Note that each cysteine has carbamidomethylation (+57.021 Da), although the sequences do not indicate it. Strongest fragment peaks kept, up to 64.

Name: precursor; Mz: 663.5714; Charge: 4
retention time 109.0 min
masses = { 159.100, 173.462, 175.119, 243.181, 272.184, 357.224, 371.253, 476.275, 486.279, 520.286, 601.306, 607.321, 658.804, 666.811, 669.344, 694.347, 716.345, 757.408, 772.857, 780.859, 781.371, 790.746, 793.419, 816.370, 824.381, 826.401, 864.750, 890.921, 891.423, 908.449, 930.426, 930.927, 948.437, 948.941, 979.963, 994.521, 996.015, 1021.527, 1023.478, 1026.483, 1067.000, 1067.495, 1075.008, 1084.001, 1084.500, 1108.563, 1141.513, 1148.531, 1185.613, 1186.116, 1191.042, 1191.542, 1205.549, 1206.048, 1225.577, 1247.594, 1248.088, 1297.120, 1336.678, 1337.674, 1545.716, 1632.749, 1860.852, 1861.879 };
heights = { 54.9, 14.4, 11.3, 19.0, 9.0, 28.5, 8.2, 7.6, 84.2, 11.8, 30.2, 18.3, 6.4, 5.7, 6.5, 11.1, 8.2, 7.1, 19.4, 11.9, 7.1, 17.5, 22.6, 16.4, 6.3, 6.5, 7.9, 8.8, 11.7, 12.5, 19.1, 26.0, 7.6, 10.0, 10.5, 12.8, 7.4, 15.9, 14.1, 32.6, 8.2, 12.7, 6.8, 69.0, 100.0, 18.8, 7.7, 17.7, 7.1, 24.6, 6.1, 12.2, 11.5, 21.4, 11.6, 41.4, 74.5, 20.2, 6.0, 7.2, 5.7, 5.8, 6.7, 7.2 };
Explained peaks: 175.119 y1; 159.100 z1; 272.184 z2; 371.253 z3; 486.279 z4; 601.306 z5; 757.408 z6; 658.804 z10++; 772.857 z12++; 816.370 z13++; 930.426 z15++; 979.963 z16++; 1023.478 z17++; 1067.000 z18++; 1148.531 z19++; 1205.549 z20++; 243.181 c2; 357.224 c3; 520.286 c4; 607.321 c5; 694.347 c6; 793.419 c7; 908.449 c8; 1021.527 c9; 1108.563 c10; 1336.678 c12; 826.401 c14++; 890.921 c15++; 948.437 c16++; 1026.483 c17++; 1084.001 c18++; 1141.513 c19++; 1191.042 c20++; 1247.594 c21++; 1545.716 z12+H; 1632.749 z13+H; 1860.852 z15+H; 891.423 c15++ 13C; 930.927 z15++ 13C; 948.941 c16++ 13C; 1067.495 z18++ 13C; 1084.500 c18++ 13C; 1191.542 c20++ 13C; 1206.048 z20++ 13C; 1248.088 c21++ 13C; 1337.674 c12 13C
Possible identities:
  KPNYSSVDLSEVEWEDRDDVLR 99%
Elemental formula: C114H175N31O42; Calculated mass: 2650.2511 Da; Error: +2.0 ppm; Matched intensity: 84%; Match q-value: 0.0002; Protein: Voltage-dependent calcium channel subunit alpha-2/delta-3 (Cacna2d3, Q9Z1L5); Position in protein: 551-572; Observed mass: 2650.256 Da; Stretches of unproven order: K1-P2, E11-V12, E13-W14

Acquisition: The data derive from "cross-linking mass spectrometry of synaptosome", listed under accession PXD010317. Sample origin: Mus musculus. Sample conditions: run type: fraction series; strain: C57BL/6; material: hippocampus; extract: synaptosome fraction; treatment: DSSO cross-linking; fraction: SCX fraction 18. The enzyme used for digestion was trypsin. MS instrument: LTQ Orbitrap Elite | fragmentation: ETD.